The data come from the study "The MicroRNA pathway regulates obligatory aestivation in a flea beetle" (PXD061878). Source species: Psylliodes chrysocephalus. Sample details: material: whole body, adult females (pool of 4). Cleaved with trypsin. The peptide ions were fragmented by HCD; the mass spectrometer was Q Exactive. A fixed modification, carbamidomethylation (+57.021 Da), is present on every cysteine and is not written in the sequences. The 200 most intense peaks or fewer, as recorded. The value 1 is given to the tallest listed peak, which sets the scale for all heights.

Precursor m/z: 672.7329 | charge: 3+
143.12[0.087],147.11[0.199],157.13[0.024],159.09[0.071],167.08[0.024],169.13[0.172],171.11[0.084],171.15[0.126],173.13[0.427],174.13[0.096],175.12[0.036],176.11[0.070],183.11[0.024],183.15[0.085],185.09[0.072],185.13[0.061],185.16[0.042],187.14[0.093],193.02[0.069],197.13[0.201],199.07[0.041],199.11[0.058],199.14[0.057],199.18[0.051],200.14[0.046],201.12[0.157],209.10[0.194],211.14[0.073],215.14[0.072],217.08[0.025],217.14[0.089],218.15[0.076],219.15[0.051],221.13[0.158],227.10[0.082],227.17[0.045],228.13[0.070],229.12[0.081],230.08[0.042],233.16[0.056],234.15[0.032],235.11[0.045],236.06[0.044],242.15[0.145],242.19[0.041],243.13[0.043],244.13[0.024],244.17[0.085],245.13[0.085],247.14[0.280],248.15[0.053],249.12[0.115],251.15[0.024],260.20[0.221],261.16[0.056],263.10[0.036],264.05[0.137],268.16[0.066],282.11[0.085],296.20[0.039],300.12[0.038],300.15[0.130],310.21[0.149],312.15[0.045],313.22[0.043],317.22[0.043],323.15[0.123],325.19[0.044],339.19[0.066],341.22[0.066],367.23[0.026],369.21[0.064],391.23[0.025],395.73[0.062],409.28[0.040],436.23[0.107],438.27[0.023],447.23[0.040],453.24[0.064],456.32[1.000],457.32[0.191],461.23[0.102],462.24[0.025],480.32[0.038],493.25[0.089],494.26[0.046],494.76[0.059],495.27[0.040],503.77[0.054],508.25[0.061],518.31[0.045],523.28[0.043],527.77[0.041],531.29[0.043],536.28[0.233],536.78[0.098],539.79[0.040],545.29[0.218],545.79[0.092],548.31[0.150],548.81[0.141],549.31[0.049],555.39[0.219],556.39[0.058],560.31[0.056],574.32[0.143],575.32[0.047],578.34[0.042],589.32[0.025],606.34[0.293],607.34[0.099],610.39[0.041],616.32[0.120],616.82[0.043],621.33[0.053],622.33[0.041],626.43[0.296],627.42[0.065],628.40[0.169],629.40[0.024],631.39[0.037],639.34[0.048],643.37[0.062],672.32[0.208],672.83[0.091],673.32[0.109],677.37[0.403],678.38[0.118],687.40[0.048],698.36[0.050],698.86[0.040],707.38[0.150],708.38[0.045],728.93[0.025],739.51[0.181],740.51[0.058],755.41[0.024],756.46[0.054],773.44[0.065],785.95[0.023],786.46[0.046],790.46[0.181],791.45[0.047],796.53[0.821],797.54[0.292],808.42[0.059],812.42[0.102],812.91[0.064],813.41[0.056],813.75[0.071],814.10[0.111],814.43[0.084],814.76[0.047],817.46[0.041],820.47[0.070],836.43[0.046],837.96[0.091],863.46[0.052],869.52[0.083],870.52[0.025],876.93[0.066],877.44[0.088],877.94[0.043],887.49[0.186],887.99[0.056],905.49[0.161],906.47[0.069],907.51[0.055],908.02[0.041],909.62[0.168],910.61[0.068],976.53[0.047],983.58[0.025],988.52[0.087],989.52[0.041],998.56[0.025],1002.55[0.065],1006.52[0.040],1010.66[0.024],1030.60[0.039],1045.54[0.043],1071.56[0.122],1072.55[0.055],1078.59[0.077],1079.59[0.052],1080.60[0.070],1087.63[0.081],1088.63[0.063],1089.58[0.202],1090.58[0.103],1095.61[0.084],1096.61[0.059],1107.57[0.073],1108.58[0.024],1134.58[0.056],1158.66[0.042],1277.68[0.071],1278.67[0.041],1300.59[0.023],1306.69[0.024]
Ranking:
1. AHNIGIALDTTIGLAVPVIK	99%
Elemental formula: C92H158N24O26 | Monoisotopic mass: 2015.1779 Da | Intensity explained: 50% | Backbone bonds with an ion: 17 of 19 | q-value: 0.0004 | Source protein: Dihydrolipoamide acetyltransferase component of pyruvate dehydrogenase complex (PSYICH_LOCUS15069, A0A9P0DAZ0) | Position in protein: 288-307 | Neutral mass: 2015.177 Da | Stretches of unproven order: A1-H2, P17-V18
Ions assigned:
mz,ion
147.11,y1+
260.20,y2+
456.32,y4+
555.39,y5+
626.43,y6+
739.51,y7+
796.53,y8+
909.62,y9+
1010.66,y10+
209.10,b2+
323.15,b3+
436.23,b4+
493.25,b5+
606.34,b6+
677.37,b7+
339.19,b7++
790.46,b8+
395.73,b8++
905.49,b9+
453.24,b9++
1006.52,b10+
503.77,b10++
1107.57,b11+
1277.68,b13+
639.34,b13++
242.19,y2-H2O+
773.44,b8-NH3+
988.52,b10-H2O+
494.76,b10-H2O++
1089.58,b11-H2O+
545.29,b11-H2O++
820.47,b17-H2O++
578.34,a6+
1079.59,a11+
143.12,int(IG-CO)
157.13,int(IA-CO)
169.13,int(VP-CO)
171.11,int(IG)
185.13,int(IA)
187.14,int(TI-CO)
197.13,int(VP)
199.07,int(DT-H2O)
200.14,int(NI-CO)
201.12,int(LD-CO)
215.14,int(TI)
217.08,int(DT)
228.13,int(NI)
229.12,int(LD)
242.15,int(GIA)
268.16,int(AVP)
296.20,int(VPV)
300.15,int(ALD)
310.21,int(PVI)
341.22,int(GLAV)
367.23,int(AVPV)
409.28,int(VPVI)
457.32,y4+ M+1
494.26,b5+ M+1
495.27,b10-H2O++ M+1
545.79,b11-H2O++ M+1
556.39,y5+ M+1
607.34,b6+ M+1
627.42,y6+ M+1
678.38,b7+ M+1
740.51,y7+ M+1
797.54,y8+ M+1
989.52,b10-H2O+ M+1
1080.60,a11+ M+1
1090.58,b11-H2O+ M+1
1108.58,b11+ M+1
Apparently also in the isolation window: WAGPLIFITGNR [z=2] - y1+ 175.12, y4+ 447.23, y5+ 560.31, y6+ 707.38, y9+ 1030.60, y10+ 1087.63, y11+ 1158.66